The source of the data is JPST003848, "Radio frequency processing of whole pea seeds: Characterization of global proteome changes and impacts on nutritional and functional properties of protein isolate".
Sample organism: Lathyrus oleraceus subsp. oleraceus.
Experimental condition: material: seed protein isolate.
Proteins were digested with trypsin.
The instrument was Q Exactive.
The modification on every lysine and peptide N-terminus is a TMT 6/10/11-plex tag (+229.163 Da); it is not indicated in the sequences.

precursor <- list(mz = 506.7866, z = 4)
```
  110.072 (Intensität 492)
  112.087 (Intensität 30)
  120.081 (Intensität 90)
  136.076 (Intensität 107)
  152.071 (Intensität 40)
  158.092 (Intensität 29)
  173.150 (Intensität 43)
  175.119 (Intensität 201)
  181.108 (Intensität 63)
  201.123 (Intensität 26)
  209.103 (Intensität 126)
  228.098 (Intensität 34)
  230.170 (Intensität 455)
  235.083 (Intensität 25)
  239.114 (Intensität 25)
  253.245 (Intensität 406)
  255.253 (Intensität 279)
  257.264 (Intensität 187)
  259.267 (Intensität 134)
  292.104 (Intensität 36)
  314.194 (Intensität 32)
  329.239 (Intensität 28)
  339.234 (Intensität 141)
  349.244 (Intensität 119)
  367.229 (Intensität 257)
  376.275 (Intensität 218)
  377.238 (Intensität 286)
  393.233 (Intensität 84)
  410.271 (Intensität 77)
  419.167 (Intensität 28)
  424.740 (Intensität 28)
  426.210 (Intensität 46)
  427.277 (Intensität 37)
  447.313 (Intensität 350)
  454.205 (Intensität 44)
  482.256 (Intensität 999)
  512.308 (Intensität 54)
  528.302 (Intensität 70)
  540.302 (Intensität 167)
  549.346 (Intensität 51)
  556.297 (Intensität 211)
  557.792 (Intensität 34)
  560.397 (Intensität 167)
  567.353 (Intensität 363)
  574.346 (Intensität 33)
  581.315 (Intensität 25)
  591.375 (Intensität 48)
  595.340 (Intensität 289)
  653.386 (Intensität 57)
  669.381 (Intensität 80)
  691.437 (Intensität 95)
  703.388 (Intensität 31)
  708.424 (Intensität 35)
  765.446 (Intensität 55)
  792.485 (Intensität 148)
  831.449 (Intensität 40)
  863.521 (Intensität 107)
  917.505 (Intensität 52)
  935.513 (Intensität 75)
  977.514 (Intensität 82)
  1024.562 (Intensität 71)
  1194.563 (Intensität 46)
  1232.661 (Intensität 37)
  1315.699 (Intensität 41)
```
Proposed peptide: HDILGSTAHATMLAK - fairly high, 90%
Calculated monoisotopic mass: 2023.1290 Da
Explained intensity: 52%
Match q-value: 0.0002
Organism: Pisum sativum
Residues the ladder does not order: S6-A8
Ion assignments:
```
  110.072 (Intensität 492) (immonium H)
  112.087 (Intensität 30) (unassigned)
  120.081 (Intensität 90) (unassigned)
  136.076 (Intensität 107) (unassigned)
  152.071 (Intensität 40) (unassigned)
  158.092 (Intensität 29) (unassigned)
  173.150 (Intensität 43) (unassigned)
  175.119 (Intensität 201) (unassigned)
  181.108 (Intensität 63) (int. AH-CO)
  201.123 (Intensität 26) (unassigned)
  209.103 (Intensität 126) (int. AH)
  228.098 (Intensität 34) (unassigned)
  230.170 (Intensität 455) (tag ion)
  235.083 (Intensität 25) (unassigned)
  239.114 (Intensität 25) (unassigned)
  253.245 (Intensität 406) (unassigned)
  255.253 (Intensität 279) (unassigned)
  257.264 (Intensität 187) (unassigned)
  259.267 (Intensität 134) (unassigned)
  292.104 (Intensität 36) (unassigned)
  314.194 (Intensität 32) (unassigned)
  329.239 (Intensität 28) (unassigned)
  339.234 (Intensität 141) (a1)
  349.244 (Intensität 119) (unassigned)
  367.229 (Intensität 257) (b1)
  376.275 (Intensität 218) (y1)
  377.238 (Intensität 286) (unassigned)
  393.233 (Intensität 84) (unassigned)
  410.271 (Intensität 77) (unassigned)
  419.167 (Intensität 28) (unassigned)
  424.740 (Intensität 28) (unassigned)
  426.210 (Intensität 46) (unassigned)
  427.277 (Intensität 37) (unassigned)
  447.313 (Intensität 350) (y2)
  454.205 (Intensität 44) (unassigned)
  482.256 (Intensität 999) (b2)
  512.308 (Intensität 54) (unassigned)
  528.302 (Intensität 70) (unassigned)
  540.302 (Intensität 167) (unassigned)
  549.346 (Intensität 51) (unassigned)
  556.297 (Intensität 211) (unassigned)
  557.792 (Intensität 34) (unassigned)
  560.397 (Intensität 167) (y3)
  567.353 (Intensität 363) (unassigned)
  574.346 (Intensität 33) (unassigned)
  581.315 (Intensität 25) (b9^2+)
  591.375 (Intensität 48) (unassigned)
  595.340 (Intensität 289) (b3)
  653.386 (Intensität 57) (unassigned)
  669.381 (Intensität 80) (unassigned)
  691.437 (Intensität 95) (y4)
  703.388 (Intensität 31) (unassigned)
  708.424 (Intensität 35) (b4)
  765.446 (Intensität 55) (b5)
  792.485 (Intensität 148) (y5)
  831.449 (Intensität 40) (unassigned)
  863.521 (Intensität 107) (y6)
  917.505 (Intensität 52) (unassigned)
  935.513 (Intensität 75) (b7-H2O)
  977.514 (Intensität 82) (unassigned)
  1024.562 (Intensität 71) (b8)
  1194.563 (Intensität 46) (unassigned)
  1232.661 (Intensität 37) (b10)
  1315.699 (Intensität 41) (b11-H2O)
```